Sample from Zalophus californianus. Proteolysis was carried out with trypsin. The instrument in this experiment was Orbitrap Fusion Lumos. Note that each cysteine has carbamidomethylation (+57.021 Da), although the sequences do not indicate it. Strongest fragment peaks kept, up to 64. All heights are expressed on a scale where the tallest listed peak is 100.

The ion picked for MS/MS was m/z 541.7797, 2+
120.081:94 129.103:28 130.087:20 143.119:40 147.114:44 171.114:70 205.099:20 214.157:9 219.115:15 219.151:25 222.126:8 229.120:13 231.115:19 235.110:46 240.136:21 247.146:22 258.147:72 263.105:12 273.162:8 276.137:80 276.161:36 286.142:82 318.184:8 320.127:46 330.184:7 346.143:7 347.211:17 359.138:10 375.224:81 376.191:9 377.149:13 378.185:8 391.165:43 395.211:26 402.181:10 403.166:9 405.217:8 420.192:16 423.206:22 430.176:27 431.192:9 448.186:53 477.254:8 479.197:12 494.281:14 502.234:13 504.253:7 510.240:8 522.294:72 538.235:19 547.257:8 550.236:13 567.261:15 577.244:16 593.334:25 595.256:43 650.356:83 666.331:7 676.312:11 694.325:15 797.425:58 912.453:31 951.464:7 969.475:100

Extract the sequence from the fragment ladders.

With m/z 541.7797 and charge 2+, the precursor has a neutral mass of 1081.545 Da.

Starting from water plus a proton (19.018), the y series reads from the C-terminus:
y1 147.114: +128.096 = K
y3 375.224: +228.110 = a gap, perhaps D + L/I, or E + V, or M + P
y4 522.294: +147.070 = F
y5 593.334: +71.040 = A
y6 650.356: +57.022 = G
y7 797.425: +147.069 = F
y8 912.453: +115.028 = D
y9 969.475: +57.022 = G
Going from the last y ion to the whole peptide (MH+): 113.08 = L/I

b-ion series, N-terminus onward, starting at 1.007 (a proton):
b2 171.114: +170.107 = a gap, perhaps A + V, or G + L/I
b3 286.142: +115.028 = D

That gives LGDFGAF{228.110}K; these steps do not settle the rest. L stands for leucine or isoleucine, which have the same mass.

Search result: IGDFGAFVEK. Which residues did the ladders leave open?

228.110 Da is VE, whose residues add up to 228.111.
Peptide mass: 1081.544 Da (calculated).

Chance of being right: 99%
Assignments:
y1 147.114
y3 375.224
y4 522.294
y5 593.334
y6 650.356
y7 797.425
y8 912.453
y9 969.475
b2 171.114
b3 286.142
y1-18 129.103
y1-17 130.087
y9-18 951.464
a2 143.119
a3 258.147
internal-FG 205.099
internal-AF 219.115
internal-FV-28 219.151
internal-VE 229.120
internal-DF-28 235.110
internal-FV 247.146
internal-DF 263.105
internal-FGA 276.137
internal-AFV 318.184
internal-GDF 320.127
internal-FVE 376.191
internal-GDFG 377.149
internal-DFGA 391.165
internal-FGAF 423.206
imm F 120.081